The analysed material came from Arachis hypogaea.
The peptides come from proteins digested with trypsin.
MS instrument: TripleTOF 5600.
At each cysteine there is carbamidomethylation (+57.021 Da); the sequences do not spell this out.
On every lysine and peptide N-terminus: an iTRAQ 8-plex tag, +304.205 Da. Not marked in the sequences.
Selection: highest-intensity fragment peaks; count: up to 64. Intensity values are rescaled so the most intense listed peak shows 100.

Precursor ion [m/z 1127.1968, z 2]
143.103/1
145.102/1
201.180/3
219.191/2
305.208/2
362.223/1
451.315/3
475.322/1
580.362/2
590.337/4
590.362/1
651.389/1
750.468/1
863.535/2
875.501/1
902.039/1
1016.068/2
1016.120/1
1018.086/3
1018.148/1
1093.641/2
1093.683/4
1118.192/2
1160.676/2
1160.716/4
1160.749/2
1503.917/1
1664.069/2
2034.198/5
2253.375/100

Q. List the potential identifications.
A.
1. GLDAKPTVLVAEK, 99%

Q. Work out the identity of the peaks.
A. 305.208 (whole tag); 451.315 (y_1); 475.322 (b_2); 580.362 (y_2); 590.337 (b_3); 651.389 (y_3); 750.468 (y_4); 863.535 (y_5); 902.039 (b_12^2+); 1093.683 (b_5); 1118.192 (parent-H2O^2+); 1160.716 (y_8); 1503.917 (b_9); 1664.069 (y_10); 2253.375 (parent)

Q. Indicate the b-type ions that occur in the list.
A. b2, b3, b5, b9 and b12.

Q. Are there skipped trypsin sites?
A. No, none.

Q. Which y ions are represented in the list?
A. y1, y2, y3, y4, y5, y8 and y10.

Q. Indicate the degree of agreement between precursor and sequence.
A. The expected m/z is 1127.2009, making the error -3.6 ppm.